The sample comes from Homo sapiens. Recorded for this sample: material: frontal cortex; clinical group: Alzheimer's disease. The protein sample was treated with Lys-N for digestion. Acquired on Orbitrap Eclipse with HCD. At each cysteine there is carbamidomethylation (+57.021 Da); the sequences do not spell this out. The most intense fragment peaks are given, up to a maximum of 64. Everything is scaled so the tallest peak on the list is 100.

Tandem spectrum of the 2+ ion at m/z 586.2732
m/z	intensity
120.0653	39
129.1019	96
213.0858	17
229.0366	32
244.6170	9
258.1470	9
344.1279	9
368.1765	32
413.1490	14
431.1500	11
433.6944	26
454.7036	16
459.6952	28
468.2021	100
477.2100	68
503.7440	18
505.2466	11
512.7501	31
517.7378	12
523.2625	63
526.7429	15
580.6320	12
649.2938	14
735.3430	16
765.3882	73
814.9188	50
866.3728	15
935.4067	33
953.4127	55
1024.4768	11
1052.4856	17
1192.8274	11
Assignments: 120.0653 -> y1; 213.0858 -> PD internal; 258.1470 -> b2; 344.1279 -> PDM internal; 368.1765 -> b6(2+); 433.6944 -> b7(2+); 468.2021 -> b8-H2O(2+); 477.2100 -> b8(2+); 505.2466 -> b4-H2O; 517.7378 -> b9-H2O(2+); 523.2625 -> b4; 526.7429 -> b9(2+); 649.2938 -> y6; 735.3430 -> b6; 866.3728 -> b7; 935.4067 -> b8-H2O; 953.4127 -> b8; 1052.4856 -> b9
Top hit: KEQHPDMSVT
Estimated probability: 99%
Lower-ranked matches: nothing close
PTMs: none | Elemental formula: C48H78N14O18S | Precursor error: -1.8 ppm | Share of listed intensity explained: 57% | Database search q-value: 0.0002 | Precursor neutral mass: 1170.532 Da | Stretches of unproven order: K1-E2, Q3-H4, P5-D6